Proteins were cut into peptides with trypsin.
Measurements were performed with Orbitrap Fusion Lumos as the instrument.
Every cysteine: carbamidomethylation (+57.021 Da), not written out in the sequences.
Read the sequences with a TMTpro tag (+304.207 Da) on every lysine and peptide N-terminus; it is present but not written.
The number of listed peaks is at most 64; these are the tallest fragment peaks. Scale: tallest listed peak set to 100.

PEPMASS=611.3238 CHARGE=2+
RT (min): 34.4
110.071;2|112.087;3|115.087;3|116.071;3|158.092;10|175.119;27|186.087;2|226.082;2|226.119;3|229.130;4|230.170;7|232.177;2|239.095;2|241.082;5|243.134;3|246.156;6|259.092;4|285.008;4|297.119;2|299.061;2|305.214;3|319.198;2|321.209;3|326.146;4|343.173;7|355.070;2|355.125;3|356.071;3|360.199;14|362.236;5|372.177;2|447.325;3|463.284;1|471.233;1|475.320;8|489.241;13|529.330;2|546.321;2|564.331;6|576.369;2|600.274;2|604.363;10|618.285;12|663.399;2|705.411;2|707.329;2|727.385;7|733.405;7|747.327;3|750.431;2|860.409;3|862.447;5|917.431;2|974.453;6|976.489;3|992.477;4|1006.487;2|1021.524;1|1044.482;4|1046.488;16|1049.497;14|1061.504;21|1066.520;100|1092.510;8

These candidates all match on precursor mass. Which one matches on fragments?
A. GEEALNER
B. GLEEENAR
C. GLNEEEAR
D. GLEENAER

B fits best. Counting the matched b and y ions gives 3 for A, 13 for B, 7 for C and 9 for D.

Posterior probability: 0.99
Annotation:
* 112.087 = imm R-NH3
* 158.092 = y1-NH3
* 175.119 = y1
* 229.130 = y2-NH3
* 246.156 = y2
* 305.214 = tag ion
* 343.173 = y3-NH3
* 360.199 = y3
* 362.236 = b1
* 372.177 = internal LEE
* 447.325 = a2
* 471.233 = y4-H2O
* 475.320 = b2
* 489.241 = y4
* 576.369 = a3
* 600.274 = y5-H2O
* 604.363 = b3
* 618.285 = y5
* 705.411 = a4
* 733.405 = b4
* 747.327 = y6
* 860.409 = y7
* 862.447 = b5
* 976.489 = b6
Further peaks fit a co-eluting peptide: SATVSPQQPQAQQR, charge 3, m/z 610.66; its peaks: b2 463.284, b3 564.331, b4 663.399, y6 727.385, b5 750.431